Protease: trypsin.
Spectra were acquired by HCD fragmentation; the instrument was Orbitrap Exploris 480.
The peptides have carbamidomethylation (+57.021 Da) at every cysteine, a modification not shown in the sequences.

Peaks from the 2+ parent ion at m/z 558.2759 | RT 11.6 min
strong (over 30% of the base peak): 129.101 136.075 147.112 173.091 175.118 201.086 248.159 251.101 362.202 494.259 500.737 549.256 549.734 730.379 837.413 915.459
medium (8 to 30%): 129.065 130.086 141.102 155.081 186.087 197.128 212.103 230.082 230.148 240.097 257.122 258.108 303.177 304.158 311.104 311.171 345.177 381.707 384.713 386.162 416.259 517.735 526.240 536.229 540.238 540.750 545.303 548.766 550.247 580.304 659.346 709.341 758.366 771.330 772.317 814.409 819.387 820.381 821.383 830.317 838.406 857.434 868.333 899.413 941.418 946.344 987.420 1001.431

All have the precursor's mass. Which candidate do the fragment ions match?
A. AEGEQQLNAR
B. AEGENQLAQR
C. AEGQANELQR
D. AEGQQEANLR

C; AEGQANELQR.

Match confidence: 99%
Peak labels: a2 (173.091), y1 (175.118), b2 (201.086), b3-H2O (240.097), internal GQA (257.122), b3 (258.108), y2 (303.177), b4 (386.162), y3 (416.259), y4 (545.303), y5 (659.346), y6 (730.379), y8 (915.459), b9 (941.418)